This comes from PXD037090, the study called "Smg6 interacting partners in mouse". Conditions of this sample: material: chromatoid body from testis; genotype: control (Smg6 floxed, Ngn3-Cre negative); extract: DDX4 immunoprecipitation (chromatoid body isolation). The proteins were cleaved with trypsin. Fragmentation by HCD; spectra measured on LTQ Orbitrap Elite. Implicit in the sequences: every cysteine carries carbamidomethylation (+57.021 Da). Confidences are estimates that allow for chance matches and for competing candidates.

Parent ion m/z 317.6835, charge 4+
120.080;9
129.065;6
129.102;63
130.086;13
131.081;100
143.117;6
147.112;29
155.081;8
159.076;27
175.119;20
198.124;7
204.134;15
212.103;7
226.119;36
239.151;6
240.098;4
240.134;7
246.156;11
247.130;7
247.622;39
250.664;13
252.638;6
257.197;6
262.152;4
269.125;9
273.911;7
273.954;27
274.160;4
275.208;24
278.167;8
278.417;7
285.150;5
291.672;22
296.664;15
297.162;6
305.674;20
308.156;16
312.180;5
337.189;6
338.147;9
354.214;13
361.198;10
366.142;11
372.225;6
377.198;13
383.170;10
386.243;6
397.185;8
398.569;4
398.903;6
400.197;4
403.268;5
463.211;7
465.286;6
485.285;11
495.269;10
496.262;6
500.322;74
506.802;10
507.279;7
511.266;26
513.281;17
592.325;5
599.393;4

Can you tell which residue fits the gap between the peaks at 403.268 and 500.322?
The peaks are 97.054 apart, matching proline (P) with residue mass 97.053.

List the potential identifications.
1. SAPGGGNKVPQKK, 0.99

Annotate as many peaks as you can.
147.112 y1
275.208 y2
403.268 y3
500.322 y4
250.664 y4^2
599.393 y5
506.802 y10^2
278.167 y11^4
159.076 b2
129.102 y1-H2O
130.086 y1-NH3
257.197 y2-H2O
386.243 y3-NH3
131.081 a2
212.103 int. PGG
226.119 int. APG
269.125 int. PGGG
354.214 int. PQK
383.170 int. PGGGN
511.266 int. PGGGNK
278.417 y11^4 13C